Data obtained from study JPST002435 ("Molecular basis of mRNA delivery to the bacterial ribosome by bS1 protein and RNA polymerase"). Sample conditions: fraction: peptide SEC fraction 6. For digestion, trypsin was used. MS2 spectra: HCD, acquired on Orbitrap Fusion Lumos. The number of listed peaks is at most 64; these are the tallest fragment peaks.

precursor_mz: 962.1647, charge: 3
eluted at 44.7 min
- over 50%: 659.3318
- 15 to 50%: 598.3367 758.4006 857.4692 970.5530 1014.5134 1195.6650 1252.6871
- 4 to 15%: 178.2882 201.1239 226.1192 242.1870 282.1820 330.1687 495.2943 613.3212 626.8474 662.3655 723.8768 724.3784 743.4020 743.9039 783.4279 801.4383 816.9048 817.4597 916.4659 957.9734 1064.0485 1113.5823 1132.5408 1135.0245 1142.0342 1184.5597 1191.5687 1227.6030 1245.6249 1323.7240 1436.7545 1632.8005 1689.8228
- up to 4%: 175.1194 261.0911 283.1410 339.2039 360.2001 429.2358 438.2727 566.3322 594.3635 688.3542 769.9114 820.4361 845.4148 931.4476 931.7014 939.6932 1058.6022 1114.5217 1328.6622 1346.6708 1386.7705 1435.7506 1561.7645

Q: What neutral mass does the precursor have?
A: It comes to 2883.472 Da, via (m/z − 1.00728) × 3.

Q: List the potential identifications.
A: VTVETTGIDSEITSQAGPQLVVPAMNAR [very high, 99%]

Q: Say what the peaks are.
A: 659.33 -> y6, 758.40 -> y7, 857.47 -> y8, 598.34 -> y11^2, 1252.69 -> y12, 1195.67 -> y11, 970.55 -> y9, 1323.72 -> y13, 626.85 -> y12^2, 801.44 -> b8, 1632.80 -> b16, 1245.62 -> b12, 1689.82 -> b17, 226.12 -> PQ internal, 1132.54 -> b11, 662.37 -> y13^2, 783.43 -> b8-H2O, 916.47 -> b9, 1227.60 -> b12-H2O, 613.32 -> b6-H2O, 330.17 -> y6^2, 282.18 -> b3-H2O, 201.12 -> b2, 360.20 -> y3, 429.24 -> b4, 339.20 -> PQL internal, 283.14 -> GPQ internal, 175.12 -> y1, 1561.76 -> b15, 438.27 -> PQLV internal, 1346.67 -> b13, 820.44 -> y16^2, 1114.52 -> b11-H2O, 769.91 -> y15^2, 1328.66 -> b13-H2O, 688.35 -> b7

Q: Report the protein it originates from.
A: Malate synthase G (glcB, P37330), residues 98 to 125.

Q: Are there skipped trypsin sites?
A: No missed cleavages.

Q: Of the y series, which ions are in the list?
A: y1, y3, y6, y7, y8, y9, y11, y12, y13, y15 and y16.